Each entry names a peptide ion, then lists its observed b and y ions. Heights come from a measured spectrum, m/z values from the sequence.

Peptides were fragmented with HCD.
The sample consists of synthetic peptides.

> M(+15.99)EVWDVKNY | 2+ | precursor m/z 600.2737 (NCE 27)
	182.081	115 "y1"
	277.085	744 "b2"
	296.124	243 "y2"
	376.154	999 "b3"
	412.701	20 "y6^2"
	424.219	393 "y3"
	452.715	13 "b7^2"
	462.235	14 "y7^2"
	509.737	50 "b8^2"
	523.287	250 "y4"
	562.233	80 "b4"
	638.314	214 "y5"
	677.260	141 "b5"
	776.328	107 "b6"
	824.394	507 "y6"
	904.423	20 "b7"
	923.462	205 "y7"
	1018.466	31 "b8"
	1052.505	35 "y8"

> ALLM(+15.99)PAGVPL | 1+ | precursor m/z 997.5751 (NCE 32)
	185.128	215 "b2"
	229.155	511 "y2"
	298.213	999 "b3"
	328.223	28 "y3"
	385.245	8 "y4"
	445.248	913 "b4"
	542.301	83 "b5"
	553.334	424 "y6"
	613.338	139 "b6"
	670.359	403 "b7"
	700.370	33 "y7"
	769.428	631 "b8"
	866.480	15 "b9"

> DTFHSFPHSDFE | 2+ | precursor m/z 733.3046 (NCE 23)
	148.060	157 "y1"
	295.129	180 "y2"
	410.156	58 "y3"
	485.214	116 "b8^2"
	497.188	134 "y4"
	501.209	249 "b4"
	528.730	227 "b9^2"
	551.733	374 "y9^2"
	586.244	999 "b10^2"
	588.241	172 "b5"
	625.267	282 "y10^2"
	634.247	112 "y5"
	659.778	900 "b11^2"
	675.791	252 "y11^2"
	731.299	562 "y6"
	735.310	212 "b6"
	832.362	62 "b7"
	878.368	145 "y7"
	965.400	310 "y8"
	969.421	180 "b8"
	1056.453	61 "b9"
	1102.459	147 "y9"

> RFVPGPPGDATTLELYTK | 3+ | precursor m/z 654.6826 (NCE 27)
	147.113	36 "y1"
	248.160	58 "y2"
	250.653	8 "b4^2"
	279.163	25 "b5^2"
	304.177	15 "b2"
	327.690	67 "b6^2"
	376.216	11 "b7^2"
	383.721	6 "y6^2"
	403.245	460 "b3"
	404.727	6 "b8^2"
	411.224	67 "y3"
	434.245	10 "y7^2"
	462.240	40 "b9^2"
	484.769	14 "y8^2"
	497.759	45 "b10^2"
	500.298	11 "b4"
	520.287	2 "y9^2"
	524.308	63 "y4"
	548.283	44 "b11^2"
	557.319	999 "b5"
	598.807	9 "b12^2"
	653.350	132 "y5"
	654.838	63 "y12^2"
	655.349	102 "b13^2"
	703.364	192 "y13^2"
	719.870	19 "b14^2"
	731.875	9 "y14^2"
	766.435	144 "y6"
	776.412	13 "b15^2"
	780.401	106 "y15^2"
	808.446	28 "b8"
	829.935	3 "y16^2"
	857.944	7 "b16^2"
	867.482	154 "y7"
	908.467	4 "b17^2"
	923.473	96 "b9"
	968.530	131 "y8"
	994.510	66 "b10"
	1039.567	50 "y9"
	1095.558	20 "b11"
	1154.594	28 "y10"
	1196.606	11 "b12"
	1211.615	53 "y11"
	1308.668	203 "y12"
	1309.690	137 "b13"
	1462.742	4 "y14"

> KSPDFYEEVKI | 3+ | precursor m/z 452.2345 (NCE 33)
	132.102	219 "y1"
	157.097	31 "b3^2"
	216.134	112 "b2"
	260.197	999 "y2"
	313.187	23 "b3"
	359.265	339 "y3"
	390.711	40 "y6^2"
	428.214	598 "b4"
	488.308	269 "y4"
	575.282	625 "b5"
	617.350	470 "y5"
	738.346	113 "b6"
	780.414	89 "y6"
	867.388	30 "b7"
	996.431	13 "b8"

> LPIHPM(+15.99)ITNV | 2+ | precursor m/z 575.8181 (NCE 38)
	118.086	314 "y1"
	211.144	292 "b2"
	232.129	348 "y2"
	353.191	359 "b6^2"
	461.287	999 "b4"
	558.340	93 "b5"
	690.349	61 "y6"
	705.375	618 "b6"
	818.459	228 "b7"
	919.507	106 "b8"
	1033.550	157 "b9"

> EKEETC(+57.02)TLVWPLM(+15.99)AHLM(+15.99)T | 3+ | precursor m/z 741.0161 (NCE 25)
	120.066	6 "y1"
	267.101	10 "y2"
	387.187	10 "b3"
	439.682	29 "b7^2"
	473.230	560 "y8^2"
	496.224	121 "b8^2"
	516.230	24 "b4"
	517.244	26 "y4"
	545.758	88 "b9^2"
	566.270	520 "y9^2"
	588.281	40 "y5"
	615.804	12 "y10^2"
	617.278	9 "b5"
	638.798	125 "b10^2"
	687.324	32 "b11^2"
	735.316	79 "y6"
	848.400	74 "y7"
	878.356	82 "b7"
	945.453	999 "y8"
	982.452	10 "y16^2"
	991.440	214 "b8"
	1051.491	12 "b17^2"
	1090.509	528 "b9"
	1131.533	283 "y9"
	1230.601	51 "y10"
	1276.588	135 "b10"

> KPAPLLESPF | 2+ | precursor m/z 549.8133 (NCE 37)
	166.086	35 "y1"
	226.155	38 "b2"
	263.139	999 "y2"
	297.192	98 "b3"
	310.710	4 "b6^2"
	350.171	97 "y3"
	375.231	5 "b7^2"
	394.245	15 "b4"
	418.747	5 "b8^2"
	467.274	2 "b9^2"
	507.329	109 "b5"
	620.413	112 "b6"
	705.382	4 "y6"
	749.456	137 "b7"
	802.435	5 "y7"
	836.488	232 "b8"

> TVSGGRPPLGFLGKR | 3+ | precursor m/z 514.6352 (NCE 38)
	175.119	187 "y1"
	201.123	118 "b2"
	288.155	7 "b3"
	303.214	7 "y2"
	339.208	6 "y6^2"
	345.177	5 "b4"
	360.235	17 "y3"
	444.277	15 "y8^2"
	473.319	16 "y4"
	492.803	93 "y9^2"
	599.364	9 "y11^2"
	620.388	8 "y5"
	627.875	85 "y12^2"
	671.391	999 "y13^2"
	677.409	34 "y6"
	720.925	28 "y14^2"
	790.493	9 "y7"
	887.546	29 "y8"
	984.599	154 "y9"

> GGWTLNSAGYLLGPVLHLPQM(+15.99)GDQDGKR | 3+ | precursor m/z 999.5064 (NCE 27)
	159.092	483 "W immonium"
	175.119	185 "y1"
	301.130	315 "b3"
	360.235	371 "y3"
	402.177	534 "b4"
	515.261	255 "b5"
	574.262	229 "y10^2"
	603.321	218 "y5"
	629.304	96 "b6"
	630.804	95 "y11^2"
	699.333	202 "y12^2"
	716.336	112 "b7"
	755.875	63 "y13^2"
	775.369	39 "y7"
	787.373	69 "b8"
	805.409	26 "y14^2"
	844.395	39 "b9"
	853.936	271 "y15^2"
	868.960	19 "b17^2"
	882.446	979 "y16^2"
	922.405	22 "y8"
	938.989	548 "y17^2"
	995.531	521 "y18^2"
	1007.458	47 "b10"
	1077.062	242 "y19^2"
	1105.573	999 "y20^2"
	1120.542	62 "b11"
	1141.092	611 "y21^2"
	1147.516	435 "y10"
	1184.608	625 "y22^2"
	1233.626	276 "b12"
	1241.629	903 "y23^2"
	1260.600	98 "y11"
	1261.628	61 "b24^2"
	1290.648	72 "b13"
	1298.171	325 "y24^2"
	1348.695	150 "y25^2"
	1397.659	77 "y12"
	1763.886	22 "y16"

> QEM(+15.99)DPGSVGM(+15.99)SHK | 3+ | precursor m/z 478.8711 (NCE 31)
	147.113	216 "y1"
	284.172	80 "y2"
	288.134	132 "y5^2"
	337.668	185 "y6^2"
	371.204	114 "y3"
	381.184	110 "y7^2"
	409.695	62 "y8^2"
	458.221	941 "y9^2"
	515.735	144 "y10^2"
	518.239	70 "y4"
	520.171	155 "b4"
	575.261	999 "y5"
	589.252	64 "y11^2"
	818.383	75 "y8"

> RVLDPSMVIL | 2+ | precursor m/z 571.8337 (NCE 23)
	132.102	30 "y1"
	245.186	284 "y2"
	344.254	23 "y3"
	369.261	18 "b3"
	400.210	81 "b7^2"
	449.744	562 "b8^2"
	484.288	37 "b4"
	506.286	190 "b9^2"
	659.380	7 "y6"
	668.373	46 "b6"
	799.413	438 "b7"
	898.482	999 "b8"
	1011.566	91 "b9"